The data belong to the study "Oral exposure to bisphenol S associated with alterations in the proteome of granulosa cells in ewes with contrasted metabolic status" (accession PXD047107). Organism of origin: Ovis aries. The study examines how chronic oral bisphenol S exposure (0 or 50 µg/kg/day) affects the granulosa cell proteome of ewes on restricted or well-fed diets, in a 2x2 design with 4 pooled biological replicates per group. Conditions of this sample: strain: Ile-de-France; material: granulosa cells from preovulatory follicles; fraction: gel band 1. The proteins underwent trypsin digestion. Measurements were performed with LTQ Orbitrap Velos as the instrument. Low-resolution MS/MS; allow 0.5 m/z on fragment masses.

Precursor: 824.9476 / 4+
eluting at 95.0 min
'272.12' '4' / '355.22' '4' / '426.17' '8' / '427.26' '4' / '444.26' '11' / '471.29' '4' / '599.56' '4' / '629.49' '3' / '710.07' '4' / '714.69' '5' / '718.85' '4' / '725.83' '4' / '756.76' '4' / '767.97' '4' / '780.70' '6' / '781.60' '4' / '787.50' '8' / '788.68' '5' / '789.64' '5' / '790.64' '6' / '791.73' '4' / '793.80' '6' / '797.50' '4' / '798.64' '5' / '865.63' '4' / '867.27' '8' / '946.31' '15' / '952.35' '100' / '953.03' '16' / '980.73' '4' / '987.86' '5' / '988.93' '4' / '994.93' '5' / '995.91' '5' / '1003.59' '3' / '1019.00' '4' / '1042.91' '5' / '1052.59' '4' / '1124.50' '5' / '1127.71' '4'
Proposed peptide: ATAAEPGTASPADLLRPVLDILHTVSASAGAAPR
Assignment confidence: 90%
Competing matches: none in contention
Monoisotopic mass: 3295.7525 Da
Mass error: +2.7 ppm
Measured neutral mass: 3295.761 Da
Order not fixed by the main ion series: A1-E5, P6-T8, A9-L22, H23-V25, S26-A27, S28-A29, G30-R34
Peak assignments: y29+++ = 952.35, y29-H2O+++ or y29-NH3+++ = 946.31, b5+ = 444.26, y26+++ = 867.27, y9+ = 787.50, b5-H2O+ = 426.17, y9+ isotope = 788.68, y12+ = 1124.50, y5+ = 471.29, y7+ = 629.49